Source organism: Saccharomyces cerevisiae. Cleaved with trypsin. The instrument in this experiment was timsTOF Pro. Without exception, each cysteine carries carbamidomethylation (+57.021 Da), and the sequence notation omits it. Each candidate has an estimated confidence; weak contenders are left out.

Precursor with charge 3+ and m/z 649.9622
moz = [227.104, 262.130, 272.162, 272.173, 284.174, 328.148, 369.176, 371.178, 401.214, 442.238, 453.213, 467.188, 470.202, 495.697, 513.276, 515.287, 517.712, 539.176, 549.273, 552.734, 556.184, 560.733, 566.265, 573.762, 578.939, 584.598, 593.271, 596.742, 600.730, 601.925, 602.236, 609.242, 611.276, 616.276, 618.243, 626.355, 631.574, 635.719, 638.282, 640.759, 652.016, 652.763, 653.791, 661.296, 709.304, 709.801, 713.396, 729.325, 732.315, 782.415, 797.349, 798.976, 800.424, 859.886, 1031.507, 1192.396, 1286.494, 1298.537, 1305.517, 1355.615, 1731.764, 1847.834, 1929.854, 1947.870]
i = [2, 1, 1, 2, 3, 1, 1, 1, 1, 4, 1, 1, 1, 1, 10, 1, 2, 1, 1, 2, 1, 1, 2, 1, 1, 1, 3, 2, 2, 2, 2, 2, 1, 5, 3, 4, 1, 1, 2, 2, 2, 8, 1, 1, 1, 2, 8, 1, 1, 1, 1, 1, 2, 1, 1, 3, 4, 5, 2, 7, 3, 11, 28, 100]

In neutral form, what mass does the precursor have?
First m/z − 1.00728, then × 3: 1946.865 Da.

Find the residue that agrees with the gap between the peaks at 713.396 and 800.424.
The observed gap, 87.028, agrees with the residue mass of serine (S), 87.032.

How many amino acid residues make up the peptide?
Peptide length = 18 residues.

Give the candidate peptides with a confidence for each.
TPEQHPNDDNSSLAASHK - confident

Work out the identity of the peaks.
272.16 SLA internal; 284.17 y2; 328.15 b3; 442.24 y4; 513.28 y5; 517.71 b9++; 593.27 b5; 609.24 b11-H2O++; 616.28 y17+++; 618.24 b11++; 626.36 y6; 652.76 b12-H2O++; 709.30 b13-H2O++; 709.80 b13-NH3++; 713.40 y7; 782.42 y8-H2O; 800.42 y8; 1305.52 b12-NH3; 1355.62 y13; 1731.76 y16-H2O; 1947.87 p